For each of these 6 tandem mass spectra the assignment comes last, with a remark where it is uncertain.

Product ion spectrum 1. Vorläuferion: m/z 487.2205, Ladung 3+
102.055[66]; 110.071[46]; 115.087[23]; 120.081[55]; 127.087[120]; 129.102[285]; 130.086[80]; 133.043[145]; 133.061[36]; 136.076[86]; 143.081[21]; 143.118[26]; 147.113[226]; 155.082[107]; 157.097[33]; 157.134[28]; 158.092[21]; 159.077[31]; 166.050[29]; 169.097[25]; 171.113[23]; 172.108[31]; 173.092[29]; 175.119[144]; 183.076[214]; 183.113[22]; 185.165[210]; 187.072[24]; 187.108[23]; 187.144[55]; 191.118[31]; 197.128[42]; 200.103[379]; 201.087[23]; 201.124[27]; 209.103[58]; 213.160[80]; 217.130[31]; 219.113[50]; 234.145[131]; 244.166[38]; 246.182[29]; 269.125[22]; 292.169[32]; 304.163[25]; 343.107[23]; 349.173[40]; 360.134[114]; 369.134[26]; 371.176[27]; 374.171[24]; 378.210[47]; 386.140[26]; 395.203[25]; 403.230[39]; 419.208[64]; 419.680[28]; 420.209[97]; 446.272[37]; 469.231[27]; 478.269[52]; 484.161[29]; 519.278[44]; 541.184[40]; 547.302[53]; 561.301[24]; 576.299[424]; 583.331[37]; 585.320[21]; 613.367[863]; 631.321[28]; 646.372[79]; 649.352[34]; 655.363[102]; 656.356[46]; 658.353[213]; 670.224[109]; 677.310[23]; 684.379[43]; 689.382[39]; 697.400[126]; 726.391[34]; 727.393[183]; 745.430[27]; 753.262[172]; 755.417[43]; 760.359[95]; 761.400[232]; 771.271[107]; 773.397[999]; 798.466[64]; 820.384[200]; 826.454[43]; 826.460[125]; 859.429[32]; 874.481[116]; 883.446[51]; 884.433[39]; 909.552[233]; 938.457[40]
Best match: AHC(cam)DGETLGVADSK
Confidence: firm
PTMs: carbamidomethylation on C3; Calculated monoisotopic mass: 1458.6409 Da; Precursor mass error: -0.8 ppm; Backbone bonds with an ion: 12 of 13; Measured neutral mass: 1458.640 Da
Peak labels:
147.11: y1
234.15: y2
349.17: y3
420.21: y4
519.28: y5
576.30: y6
689.38: y7
209.10: b2
369.13: b3
484.16: b4
541.18: b5
670.22: b6
771.27: b7
386.14: b7^2
129.10: y1-H2O
130.09: y1-NH3
773.40: y8-NH3
753.26: b7-H2O
102.06: E immonium
110.07: H immonium
133.04: C(cam) immonium

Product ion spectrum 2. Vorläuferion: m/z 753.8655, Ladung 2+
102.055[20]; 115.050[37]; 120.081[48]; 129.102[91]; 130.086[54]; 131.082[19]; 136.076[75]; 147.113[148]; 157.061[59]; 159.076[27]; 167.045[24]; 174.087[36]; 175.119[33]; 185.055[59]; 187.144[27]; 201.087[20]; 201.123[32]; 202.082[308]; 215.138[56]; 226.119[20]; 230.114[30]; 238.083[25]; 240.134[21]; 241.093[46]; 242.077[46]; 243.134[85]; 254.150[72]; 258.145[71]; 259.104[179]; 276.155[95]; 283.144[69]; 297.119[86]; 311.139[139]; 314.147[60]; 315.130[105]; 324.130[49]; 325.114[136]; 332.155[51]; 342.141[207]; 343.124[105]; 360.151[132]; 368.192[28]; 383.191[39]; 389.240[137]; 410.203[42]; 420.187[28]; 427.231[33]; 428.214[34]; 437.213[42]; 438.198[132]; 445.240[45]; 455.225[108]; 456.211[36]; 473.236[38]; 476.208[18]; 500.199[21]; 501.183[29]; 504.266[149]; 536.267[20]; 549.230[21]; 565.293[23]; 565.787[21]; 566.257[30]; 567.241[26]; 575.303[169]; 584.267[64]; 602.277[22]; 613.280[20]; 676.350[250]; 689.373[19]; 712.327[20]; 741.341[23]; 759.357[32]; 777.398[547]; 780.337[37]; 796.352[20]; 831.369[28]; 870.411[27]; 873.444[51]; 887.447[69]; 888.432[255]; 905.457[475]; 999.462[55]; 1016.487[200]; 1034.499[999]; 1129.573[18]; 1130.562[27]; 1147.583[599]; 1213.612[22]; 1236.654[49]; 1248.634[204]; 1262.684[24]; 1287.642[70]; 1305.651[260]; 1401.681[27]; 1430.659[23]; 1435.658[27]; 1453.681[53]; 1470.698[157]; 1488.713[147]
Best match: SNGTLEQTTADLEK
Confidence: firm
PTMs: none; Calculated monoisotopic mass: 1505.7209 Da; Precursor mass error: -3.0 ppm; Backbone bonds with an ion: 12 of 13; Measured neutral mass: 1505.716 Da
Peak labels:
147.11: y1
276.16: y2
389.24: y3
504.27: y4
575.30: y5
676.35: y6
777.40: y7
905.46: y8
1034.50: y9
1147.58: y10
1248.63: y11
1305.65: y12
202.08: b2
259.10: b3
360.15: b4
473.24: b5
602.28: b6
129.10: y1-H2O
130.09: y1-NH3
258.15: y2-H2O
887.45: y8-H2O
888.43: y8-NH3
1016.49: y9-H2O
1129.57: y10-H2O
1130.56: y10-NH3
565.29: y10-H2O^2
565.79: y10-NH3^2
1287.64: y12-H2O
1401.68: y13-H2O
185.06: b2-NH3
241.09: b3-H2O
242.08: b3-NH3
342.14: b4-H2O
343.12: b4-NH3
455.23: b5-H2O
456.21: b5-NH3
584.27: b6-H2O
712.33: b7-H2O
174.09: a2
332.16: a4
445.24: a5
131.08: GT-CO internal
159.08: GT internal
187.14: TL-CO internal
215.14: TL internal
230.11: QT internal
243.13: LE internal
102.06: E immonium

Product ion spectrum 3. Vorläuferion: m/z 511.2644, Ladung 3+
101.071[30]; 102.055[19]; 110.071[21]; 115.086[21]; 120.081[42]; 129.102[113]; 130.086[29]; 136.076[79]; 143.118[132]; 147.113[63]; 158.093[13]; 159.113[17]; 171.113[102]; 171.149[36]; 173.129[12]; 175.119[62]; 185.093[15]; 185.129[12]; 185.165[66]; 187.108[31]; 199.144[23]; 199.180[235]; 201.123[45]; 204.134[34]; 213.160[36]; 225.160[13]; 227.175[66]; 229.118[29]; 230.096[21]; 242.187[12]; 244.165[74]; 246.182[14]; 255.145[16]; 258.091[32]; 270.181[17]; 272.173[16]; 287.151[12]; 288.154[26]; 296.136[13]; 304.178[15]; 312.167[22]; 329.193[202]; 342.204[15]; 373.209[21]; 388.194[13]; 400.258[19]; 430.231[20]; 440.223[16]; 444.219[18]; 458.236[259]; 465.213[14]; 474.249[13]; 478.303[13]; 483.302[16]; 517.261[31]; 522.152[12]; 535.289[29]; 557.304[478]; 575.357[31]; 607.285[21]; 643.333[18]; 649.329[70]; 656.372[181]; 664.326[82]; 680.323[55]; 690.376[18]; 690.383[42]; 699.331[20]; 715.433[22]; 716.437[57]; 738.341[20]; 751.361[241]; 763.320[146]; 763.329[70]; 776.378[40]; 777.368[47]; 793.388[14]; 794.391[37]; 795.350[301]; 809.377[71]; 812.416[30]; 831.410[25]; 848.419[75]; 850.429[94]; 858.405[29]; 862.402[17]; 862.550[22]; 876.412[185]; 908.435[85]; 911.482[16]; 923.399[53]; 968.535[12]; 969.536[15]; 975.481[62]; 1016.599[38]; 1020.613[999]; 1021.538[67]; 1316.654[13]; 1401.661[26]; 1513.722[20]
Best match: LKM(ox)DGSDIVVEGPR
Confidence: firm
PTMs: oxidation on M3; Calculated monoisotopic mass: 1530.7712 Da; Precursor mass error: +0.1 ppm; Backbone bonds with an ion: 8 of 13; Measured neutral mass: 1530.771 Da
Peak labels:
175.12: y1
272.17: y2
329.19: y3
458.24: y4
557.30: y5
656.37: y6
242.19: b2
763.33: b7
876.41: b8
975.48: b9
158.09: y1-NH3
255.15: y2-NH3
312.17: y3-NH3
440.22: y4-H2O
1401.66: y13-NH3
225.16: b2-NH3
699.33: b7-CH4SO
812.42: b8-CH4SO
858.41: b8-H2O
911.48: b9-CH4SO
848.42: a8
102.06: E immonium

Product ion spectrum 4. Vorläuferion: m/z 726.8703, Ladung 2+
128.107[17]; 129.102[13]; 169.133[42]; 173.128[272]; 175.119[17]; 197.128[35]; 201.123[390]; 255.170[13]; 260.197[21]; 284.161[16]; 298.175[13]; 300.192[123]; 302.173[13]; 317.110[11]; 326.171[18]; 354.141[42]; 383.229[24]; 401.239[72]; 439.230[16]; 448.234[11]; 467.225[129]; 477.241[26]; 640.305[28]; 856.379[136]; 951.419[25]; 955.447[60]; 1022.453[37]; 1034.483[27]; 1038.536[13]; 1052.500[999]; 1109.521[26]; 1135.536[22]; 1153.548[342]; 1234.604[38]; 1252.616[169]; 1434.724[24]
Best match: TVVTPVESYSSAGR
Confidence: firm
PTMs: none; Calculated monoisotopic mass: 1451.7256 Da; Precursor mass error: +0.3 ppm; Backbone bonds with an ion: 8 of 13; Measured neutral mass: 1451.726 Da
Peak labels:
175.12: y1
477.24: y5
640.31: y6
856.38: y8
955.45: y9
1052.50: y10
1153.55: y11
1252.62: y12
201.12: b2
300.19: b3
401.24: b4
1034.48: y10-H2O
1135.54: y11-H2O
1234.60: y12-H2O
383.23: b4-H2O
173.13: a2
169.13: PV-CO internal
197.13: PV internal
298.18: VTP internal
326.17: PVE internal

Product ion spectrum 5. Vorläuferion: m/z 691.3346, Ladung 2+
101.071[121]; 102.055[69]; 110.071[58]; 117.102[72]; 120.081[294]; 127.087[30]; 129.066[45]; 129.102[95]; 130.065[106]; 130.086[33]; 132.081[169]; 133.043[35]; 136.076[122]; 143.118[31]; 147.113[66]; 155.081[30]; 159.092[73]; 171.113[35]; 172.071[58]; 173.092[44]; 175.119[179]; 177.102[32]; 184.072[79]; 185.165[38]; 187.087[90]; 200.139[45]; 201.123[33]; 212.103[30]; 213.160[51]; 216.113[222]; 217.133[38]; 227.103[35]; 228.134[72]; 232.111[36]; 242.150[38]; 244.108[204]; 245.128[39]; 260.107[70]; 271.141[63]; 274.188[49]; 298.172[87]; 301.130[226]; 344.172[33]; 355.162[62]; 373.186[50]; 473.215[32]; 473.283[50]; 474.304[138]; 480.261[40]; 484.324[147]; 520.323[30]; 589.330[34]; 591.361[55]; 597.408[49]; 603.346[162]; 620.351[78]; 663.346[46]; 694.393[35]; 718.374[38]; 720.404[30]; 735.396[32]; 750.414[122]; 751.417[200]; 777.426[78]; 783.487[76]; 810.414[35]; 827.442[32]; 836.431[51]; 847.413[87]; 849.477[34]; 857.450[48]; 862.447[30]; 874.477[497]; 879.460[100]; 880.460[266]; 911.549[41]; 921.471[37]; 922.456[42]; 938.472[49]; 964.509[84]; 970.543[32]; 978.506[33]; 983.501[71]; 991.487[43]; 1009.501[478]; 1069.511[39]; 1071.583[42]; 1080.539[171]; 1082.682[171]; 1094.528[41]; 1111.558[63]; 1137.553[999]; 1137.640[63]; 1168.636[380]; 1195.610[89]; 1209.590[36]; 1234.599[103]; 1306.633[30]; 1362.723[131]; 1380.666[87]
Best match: FPSEWLFHYR
Confidence: fair
Measured neutral mass: 1380.655 Da
Peak labels:
175.12: y1
735.40: y5
921.47: y6
1137.55: y8
1234.60: y9
245.13: b2
217.13: a2
102.06: E immonium
110.07: H immonium
120.08: F immonium
136.08: Y immonium
159.09: W immonium

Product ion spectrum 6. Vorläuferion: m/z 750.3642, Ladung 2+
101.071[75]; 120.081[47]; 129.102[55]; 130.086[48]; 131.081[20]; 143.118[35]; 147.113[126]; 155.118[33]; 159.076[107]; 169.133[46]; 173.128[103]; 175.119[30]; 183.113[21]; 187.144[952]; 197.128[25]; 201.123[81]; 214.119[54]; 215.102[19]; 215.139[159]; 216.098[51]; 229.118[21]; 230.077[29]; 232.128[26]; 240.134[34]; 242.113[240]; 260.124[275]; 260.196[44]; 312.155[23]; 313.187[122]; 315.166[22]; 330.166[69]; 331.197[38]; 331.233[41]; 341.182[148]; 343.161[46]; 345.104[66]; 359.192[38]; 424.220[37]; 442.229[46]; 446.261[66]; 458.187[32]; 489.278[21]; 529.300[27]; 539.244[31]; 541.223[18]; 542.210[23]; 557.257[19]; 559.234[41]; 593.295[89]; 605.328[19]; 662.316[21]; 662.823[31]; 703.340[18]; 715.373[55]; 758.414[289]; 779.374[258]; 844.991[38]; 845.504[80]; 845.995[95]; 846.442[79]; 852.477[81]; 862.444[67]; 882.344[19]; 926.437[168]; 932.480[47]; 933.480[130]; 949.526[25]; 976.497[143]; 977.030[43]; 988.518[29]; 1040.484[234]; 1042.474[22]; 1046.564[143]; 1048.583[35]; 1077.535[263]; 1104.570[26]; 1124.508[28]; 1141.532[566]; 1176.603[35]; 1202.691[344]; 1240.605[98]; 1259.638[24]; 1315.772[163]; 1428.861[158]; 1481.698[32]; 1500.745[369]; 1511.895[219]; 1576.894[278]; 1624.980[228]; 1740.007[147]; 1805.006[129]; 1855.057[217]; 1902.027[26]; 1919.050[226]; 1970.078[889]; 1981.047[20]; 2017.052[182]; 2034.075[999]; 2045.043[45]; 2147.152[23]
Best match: TGTVTNFWM(ox)DAIK
Confidence: firm
PTMs: oxidation on M9; Calculated monoisotopic mass: 1498.7126 Da; Precursor mass error: +0.8 ppm; Backbone bonds with an ion: 11 of 12; Measured neutral mass: 1498.714 Da
Peak labels:
147.11: y1
260.20: y2
331.23: y3
446.26: y4
593.30: y5
779.37: y6
926.44: y7
1040.48: y8
1141.53: y9
1240.61: y10
159.08: b2
260.12: b3
359.19: b4
129.10: y1-H2O
130.09: y1-NH3
529.30: y5-CH4SO
715.37: y6-CH4SO
862.44: y7-CH4SO
1077.54: y9-CH4SO
1124.51: y9-NH3
1176.60: y10-CH4SO
662.32: y11-H2O^2
242.11: b3-H2O
341.18: b4-H2O
442.23: b5-H2O
557.26: b6-NH3
703.34: b7-H2O
131.08: a2
232.13: a3
331.20: a4
315.17: VTN internal
120.08: F immonium
662.82: y11-H2O^2 M+1

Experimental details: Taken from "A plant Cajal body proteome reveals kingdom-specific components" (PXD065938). Organism of origin: Nicotiana benthamiana. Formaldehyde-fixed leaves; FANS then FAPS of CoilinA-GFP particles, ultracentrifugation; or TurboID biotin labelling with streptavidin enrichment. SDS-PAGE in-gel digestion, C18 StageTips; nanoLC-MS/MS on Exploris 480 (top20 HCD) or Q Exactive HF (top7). The protease here was trypsin. Peaks come from MaxQuant's processed lists, in which most multiply charged fragments are given as 1+.